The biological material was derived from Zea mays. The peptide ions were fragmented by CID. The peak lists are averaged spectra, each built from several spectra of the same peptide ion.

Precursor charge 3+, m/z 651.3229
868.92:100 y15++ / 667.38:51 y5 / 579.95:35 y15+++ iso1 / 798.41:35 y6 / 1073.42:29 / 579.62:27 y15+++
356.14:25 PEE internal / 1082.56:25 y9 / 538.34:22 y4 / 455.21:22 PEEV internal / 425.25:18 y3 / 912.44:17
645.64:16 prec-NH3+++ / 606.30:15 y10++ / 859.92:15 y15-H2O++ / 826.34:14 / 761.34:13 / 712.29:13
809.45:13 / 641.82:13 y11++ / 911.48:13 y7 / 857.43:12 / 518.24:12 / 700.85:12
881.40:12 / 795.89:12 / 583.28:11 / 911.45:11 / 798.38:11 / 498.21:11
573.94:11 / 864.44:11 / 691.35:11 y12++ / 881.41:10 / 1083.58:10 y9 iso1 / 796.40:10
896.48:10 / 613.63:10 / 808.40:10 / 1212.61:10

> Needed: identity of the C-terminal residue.
Arginine [R].

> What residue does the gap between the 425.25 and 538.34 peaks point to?
The peaks are 113.09 apart, matching leucine or isoleucine (L/I) with residue mass 113.08.

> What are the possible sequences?
NTPEEVAEGNLMELIHR (0.99)